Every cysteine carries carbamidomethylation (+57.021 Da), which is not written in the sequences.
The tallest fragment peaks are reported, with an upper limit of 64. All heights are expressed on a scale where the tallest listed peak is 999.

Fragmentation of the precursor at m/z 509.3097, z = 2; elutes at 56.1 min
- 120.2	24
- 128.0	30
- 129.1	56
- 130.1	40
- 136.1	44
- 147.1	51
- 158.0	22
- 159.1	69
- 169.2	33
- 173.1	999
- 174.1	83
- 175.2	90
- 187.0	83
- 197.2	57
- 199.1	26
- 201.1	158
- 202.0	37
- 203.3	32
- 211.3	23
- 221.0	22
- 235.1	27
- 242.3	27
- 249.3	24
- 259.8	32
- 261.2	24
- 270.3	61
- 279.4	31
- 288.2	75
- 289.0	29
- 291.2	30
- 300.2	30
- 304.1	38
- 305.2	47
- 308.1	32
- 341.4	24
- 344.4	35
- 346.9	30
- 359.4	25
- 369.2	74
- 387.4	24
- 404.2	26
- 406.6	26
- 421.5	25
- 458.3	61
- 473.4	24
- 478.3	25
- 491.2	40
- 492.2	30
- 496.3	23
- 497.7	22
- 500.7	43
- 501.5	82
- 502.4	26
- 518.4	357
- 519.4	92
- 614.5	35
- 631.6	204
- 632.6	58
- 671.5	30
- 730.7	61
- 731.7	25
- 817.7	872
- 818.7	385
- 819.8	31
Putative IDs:
  TVSVLPVFR, firm, 99%
Formula: C48H80N12O12
Theoretical neutral mass: 1016.6019 Da
Explained intensity: 67%
Backbone bonds with an ion: 6 of 8
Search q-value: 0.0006
Residues the ladder does not order: T1-V2, V7-F8
Identified fragments:
* 120.2 = imm. F
* 173.1 = a2
* 175.2 = y1
* 201.1 = b2
* 270.3 = b3-H2O
* 288.2 = b3
* 387.4 = b4
* 421.5 = y3
* 518.4 = y4
* 519.4 = y4 13C
* 614.5 = y5-NH3
* 631.6 = y5
* 632.6 = y5 13C
* 730.7 = y6
* 731.7 = y6 13C
* 817.7 = y7
* 818.7 = y7 13C

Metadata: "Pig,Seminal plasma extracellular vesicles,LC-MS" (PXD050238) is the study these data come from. Sample source (organism): Sus scrofa domesticus. The sample: strain: Yorkshire; material: seminal plasma extracellular vesicles; extract: ultracentrifugation-isolated vesicles, urea lysis, FASP trypsin digest. The protease here was trypsin. Recorded with HCD fragmentation (instrument: Orbitrap Fusion). Fragments were measured at unit resolution, so match them within 0.5 m/z.